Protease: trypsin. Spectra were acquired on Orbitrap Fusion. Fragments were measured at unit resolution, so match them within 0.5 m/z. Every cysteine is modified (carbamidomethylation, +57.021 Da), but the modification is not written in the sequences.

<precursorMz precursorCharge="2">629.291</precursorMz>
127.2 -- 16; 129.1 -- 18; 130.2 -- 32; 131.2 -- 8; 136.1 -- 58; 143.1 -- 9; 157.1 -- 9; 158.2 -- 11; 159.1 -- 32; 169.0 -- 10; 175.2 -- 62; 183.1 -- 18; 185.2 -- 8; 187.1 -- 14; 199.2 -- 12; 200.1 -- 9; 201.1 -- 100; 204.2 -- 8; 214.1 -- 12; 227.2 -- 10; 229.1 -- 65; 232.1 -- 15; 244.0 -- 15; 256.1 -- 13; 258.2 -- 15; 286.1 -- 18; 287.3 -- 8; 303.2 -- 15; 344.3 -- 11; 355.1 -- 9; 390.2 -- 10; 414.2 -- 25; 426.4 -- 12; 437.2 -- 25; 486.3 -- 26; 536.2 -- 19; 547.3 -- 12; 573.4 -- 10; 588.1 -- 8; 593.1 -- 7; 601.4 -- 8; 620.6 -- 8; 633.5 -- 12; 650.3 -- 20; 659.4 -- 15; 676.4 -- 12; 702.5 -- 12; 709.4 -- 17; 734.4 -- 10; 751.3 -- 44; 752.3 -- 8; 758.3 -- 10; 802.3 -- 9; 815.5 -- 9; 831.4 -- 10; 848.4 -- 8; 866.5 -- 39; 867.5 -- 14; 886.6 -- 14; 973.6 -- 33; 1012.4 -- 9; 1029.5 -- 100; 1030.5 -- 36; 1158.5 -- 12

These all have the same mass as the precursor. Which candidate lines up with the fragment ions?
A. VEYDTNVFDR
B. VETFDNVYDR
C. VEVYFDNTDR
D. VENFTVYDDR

Choice A, VEYDTNVFDR. Per candidate, the matched b and y ions number 9 for A, 4 for B, 6 for C and 4 for D.

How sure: high, 99%
Peak annotations: 201.1: a2+ | 1029.5: y8+ | 229.1: b2+ | 175.2: y1+ | 136.1: Y immonium | 751.3: y6+ | 866.5: y7+ | 1030.5: y8+ isotope | 437.2: y3+ | 650.3: y5+ | 536.2: y4+ | 867.5: y7+ isotope | 1158.5: y9+ | 734.4: y6-NH3+ | 157.1: y1-H2O+ | 752.3: y6+ isotope | 620.6: p-H2O++ | 848.4: y7-H2O+